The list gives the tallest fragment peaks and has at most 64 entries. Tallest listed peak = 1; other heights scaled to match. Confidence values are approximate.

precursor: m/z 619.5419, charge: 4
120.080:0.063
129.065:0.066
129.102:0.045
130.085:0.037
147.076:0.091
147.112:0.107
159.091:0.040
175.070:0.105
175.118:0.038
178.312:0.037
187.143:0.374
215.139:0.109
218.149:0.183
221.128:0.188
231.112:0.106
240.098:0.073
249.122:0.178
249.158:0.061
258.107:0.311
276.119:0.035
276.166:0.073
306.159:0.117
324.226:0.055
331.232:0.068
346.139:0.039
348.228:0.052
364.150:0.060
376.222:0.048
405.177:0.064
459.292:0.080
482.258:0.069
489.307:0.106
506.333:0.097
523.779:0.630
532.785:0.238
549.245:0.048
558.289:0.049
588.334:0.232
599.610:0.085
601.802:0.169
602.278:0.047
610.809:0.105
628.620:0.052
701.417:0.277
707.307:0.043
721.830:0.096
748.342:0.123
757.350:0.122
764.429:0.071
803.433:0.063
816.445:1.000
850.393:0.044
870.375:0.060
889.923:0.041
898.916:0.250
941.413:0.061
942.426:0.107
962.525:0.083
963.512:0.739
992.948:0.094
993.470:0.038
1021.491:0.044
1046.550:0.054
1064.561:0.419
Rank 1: TIEFTSPWAGAHHVAYGTGADMR
Match confidence: confident, 99%
Elemental formula: C110H159N31O33S
Mass error: -2.1 ppm
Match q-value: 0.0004
Precursor neutral mass: 2474.138 Da
Order not shown by the fragments: T1-I2, E3-F4, G10-V14, G17-T18, G19-D21
Assigned peaks:
120.080  F immonium
159.091  W immonium
175.118  y1
187.143  a2
215.139  b2
306.159  y2
549.245  y5
599.610  y17³⁺
628.620  y18³⁺
707.307  y7
721.830  y14²⁺
748.342  y15-H2O²⁺
757.350  y15²⁺
850.393  y16²⁺
870.375  y8
898.916  y17²⁺
941.413  y9
942.426  y18²⁺
992.948  y19²⁺
Probably mixed in: SSTFDLEQIAK, charge 2, m/z 619.82; its peaks: y1 147.112, b2 175.070, y2 218.149, b3 276.119, y3 331.232, y4 459.292, y5 588.334, y6 701.417, y7 816.445, y8 963.512, y9 1064.561

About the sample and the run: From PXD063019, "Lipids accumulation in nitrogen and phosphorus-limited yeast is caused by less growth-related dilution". The study covers Yarrowia lipolytica and Rhodotorula toruloides. Conditions of this sample: strain: IFO0880; material: cells; method: label-free data-dependent acquisition, Orbitrap Fusion Lumos. The proteins were cleaved with trypsin. Tandem mass spectra were obtained by HCD.